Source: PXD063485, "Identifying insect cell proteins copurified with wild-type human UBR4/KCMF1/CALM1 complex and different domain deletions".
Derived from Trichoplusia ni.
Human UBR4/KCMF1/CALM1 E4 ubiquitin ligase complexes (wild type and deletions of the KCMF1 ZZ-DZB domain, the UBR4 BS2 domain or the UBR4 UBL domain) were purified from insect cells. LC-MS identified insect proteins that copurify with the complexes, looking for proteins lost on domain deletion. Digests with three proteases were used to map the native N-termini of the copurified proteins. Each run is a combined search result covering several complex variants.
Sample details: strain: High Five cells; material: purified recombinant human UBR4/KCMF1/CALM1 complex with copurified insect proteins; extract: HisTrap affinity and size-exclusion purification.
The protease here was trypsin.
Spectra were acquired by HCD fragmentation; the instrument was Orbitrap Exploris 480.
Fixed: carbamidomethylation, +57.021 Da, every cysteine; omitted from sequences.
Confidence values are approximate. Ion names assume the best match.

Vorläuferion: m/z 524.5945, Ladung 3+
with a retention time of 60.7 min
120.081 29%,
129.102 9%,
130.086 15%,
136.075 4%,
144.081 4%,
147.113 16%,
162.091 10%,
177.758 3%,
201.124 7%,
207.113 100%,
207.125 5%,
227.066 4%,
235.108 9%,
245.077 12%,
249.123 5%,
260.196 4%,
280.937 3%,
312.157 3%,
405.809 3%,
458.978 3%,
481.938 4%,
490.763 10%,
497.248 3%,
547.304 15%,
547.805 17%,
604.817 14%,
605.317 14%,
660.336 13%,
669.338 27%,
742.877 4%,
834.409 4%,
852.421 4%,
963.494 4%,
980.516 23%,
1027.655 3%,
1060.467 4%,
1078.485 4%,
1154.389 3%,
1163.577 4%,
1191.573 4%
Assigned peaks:
120.081  imm(F)
129.102  y1-H2O
130.086  y1-NH3
136.075  imm(Y)
147.113  y1
207.113  a2
227.066  internal ED-H2O
235.108  b2
245.077  internal ED
260.196  y2
490.763  y8^2+
547.304  y9^2+
547.805  y9^2+ M+1
604.817  y10^2+
605.317  y10^2+ M+1
660.336  y11-H2O^2+
669.338  y11^2+
742.877  y12^2+
963.494  y8-NH3
980.516  y8
Peptide call: SFEDIGSYREQIK 0.99
Chemical formula: C69H106N18O24 | Monoisotopic mass: 1570.7627 Da | Precursor mass error: -0.7 ppm | Matched intensity: 81% | Neutral mass: 1570.762 Da | Stretches of unproven order: G6-Q11